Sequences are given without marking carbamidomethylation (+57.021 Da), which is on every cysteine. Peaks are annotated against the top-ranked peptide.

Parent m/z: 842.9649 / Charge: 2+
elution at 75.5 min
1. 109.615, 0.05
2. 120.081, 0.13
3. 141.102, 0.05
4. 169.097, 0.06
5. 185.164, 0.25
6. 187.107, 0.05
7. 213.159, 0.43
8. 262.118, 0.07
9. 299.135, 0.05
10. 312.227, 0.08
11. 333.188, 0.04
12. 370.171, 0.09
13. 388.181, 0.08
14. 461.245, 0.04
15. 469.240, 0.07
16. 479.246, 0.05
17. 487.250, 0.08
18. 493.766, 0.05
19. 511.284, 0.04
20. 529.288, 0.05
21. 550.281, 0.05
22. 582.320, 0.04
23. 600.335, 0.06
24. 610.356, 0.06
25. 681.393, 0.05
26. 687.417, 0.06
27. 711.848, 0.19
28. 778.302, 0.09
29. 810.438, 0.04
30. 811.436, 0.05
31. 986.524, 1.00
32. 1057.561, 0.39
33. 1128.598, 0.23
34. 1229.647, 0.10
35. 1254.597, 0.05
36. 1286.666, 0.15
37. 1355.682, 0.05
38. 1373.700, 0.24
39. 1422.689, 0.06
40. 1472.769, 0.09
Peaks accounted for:
986.524,y_9
213.159,b_2
1057.561,y_10
185.164,a_2
1373.700,y_14
1128.598,y_11
1286.666,y_13
1229.647,y_12
1472.769,y_15
312.227,b_3
687.417,y_6
610.356,b_7-H2O
169.097,internal AP
493.766,y_9^2
681.393,b_8-H2O
1355.682,y_14-H2O
529.288,y_10^2
141.102,internal AP-CO
187.107,internal VS
461.245,y_4
333.188,y_3
Potential peptides:
  VIVSGTAAPSDILQASR - confident
Mods: none
Elemental formula: C72H125N21O25
Calculated mass: 1683.9155 Da
Error: -0.2 ppm
Share of listed intensity explained: 72%
Bond coverage: 10 of 16
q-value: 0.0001
Protein match: HMA domain-containing protein (Mp_3g01980, A0AAF6AWH0)
Stretches of unproven order: V1-I2, P9-D11, A15-R17

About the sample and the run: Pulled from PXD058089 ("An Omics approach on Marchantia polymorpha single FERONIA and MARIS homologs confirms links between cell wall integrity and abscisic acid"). The sample was taken from Marchantia polymorpha. The sample: run type: fraction series; material: thallus with rhizoids; pooled conditions: Tak-1, Tak-2, Mpfer-1, Mpmri-1; extract: strong cation exchange fractionation; fraction: SCX fraction 5. The protease here was trypsin. How were the spectra acquired? On Q Exactive Plus, using HCD.